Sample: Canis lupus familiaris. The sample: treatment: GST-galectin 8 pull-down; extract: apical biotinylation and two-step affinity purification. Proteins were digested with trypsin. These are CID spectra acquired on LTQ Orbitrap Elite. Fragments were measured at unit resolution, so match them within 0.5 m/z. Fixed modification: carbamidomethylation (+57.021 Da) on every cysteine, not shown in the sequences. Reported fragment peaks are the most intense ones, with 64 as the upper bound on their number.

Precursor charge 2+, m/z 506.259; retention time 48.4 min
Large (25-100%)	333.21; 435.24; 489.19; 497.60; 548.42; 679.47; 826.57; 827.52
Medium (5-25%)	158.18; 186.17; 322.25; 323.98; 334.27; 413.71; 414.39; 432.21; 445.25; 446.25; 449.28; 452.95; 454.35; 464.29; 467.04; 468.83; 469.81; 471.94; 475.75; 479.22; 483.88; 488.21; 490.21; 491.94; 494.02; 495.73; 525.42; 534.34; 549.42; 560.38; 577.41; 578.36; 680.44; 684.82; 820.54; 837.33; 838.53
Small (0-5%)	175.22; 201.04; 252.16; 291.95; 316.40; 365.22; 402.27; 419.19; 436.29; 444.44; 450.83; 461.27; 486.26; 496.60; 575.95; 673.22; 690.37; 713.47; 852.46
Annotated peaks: 175.22 is y1; 322.25 is y2; 435.24 is y3; 548.42 is y4; 679.47 is y5; 826.57 is y6; 413.71 is y6++; 449.28 is y7++; 186.17 is b2; 333.21 is b3; 464.29 is b4; 577.41 is b5; 690.37 is b6; 446.25 is b4-H2O; 560.38 is b5-NH3; 820.54 is b7-NH3; 158.18 is a2 or y1-NH3; 497.60 is precursor-H2O++; 680.44 is y5 isotope; 827.52 is y6 isotope
Peptide matches:
* NAFMLLM[+15.9949]R [secure]
Modifications: oxidation on M7; Molecular formula: C44H74N12O11S2; Calculated monoisotopic mass: 1010.5041 Da; Share of listed intensity explained: 63%; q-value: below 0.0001; From protein: Choline transporter-like protein (SLC44A4, A0A8I3NPI6); Location: 574-581; Protein's organism: Canis lupus; Residues the ladder does not order: none